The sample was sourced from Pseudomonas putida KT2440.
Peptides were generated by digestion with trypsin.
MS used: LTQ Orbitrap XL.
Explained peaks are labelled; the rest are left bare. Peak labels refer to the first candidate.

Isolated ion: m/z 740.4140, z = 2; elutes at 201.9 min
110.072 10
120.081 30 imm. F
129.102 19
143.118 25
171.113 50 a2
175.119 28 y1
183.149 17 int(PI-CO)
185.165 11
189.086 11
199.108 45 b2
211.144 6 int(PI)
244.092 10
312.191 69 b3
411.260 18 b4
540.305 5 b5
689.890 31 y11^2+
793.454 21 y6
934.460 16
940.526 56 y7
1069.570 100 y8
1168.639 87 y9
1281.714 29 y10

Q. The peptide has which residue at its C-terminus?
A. It is arginine (R).

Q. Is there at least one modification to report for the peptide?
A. No, nothing to report.

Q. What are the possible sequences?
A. TPIVEFTELFKR (very strong, 99%)

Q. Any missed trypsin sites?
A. Uncut after K11; total 1.

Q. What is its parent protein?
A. Histidine--tRNA ligase (hisS, Q88PJ6), residues 43 to 54.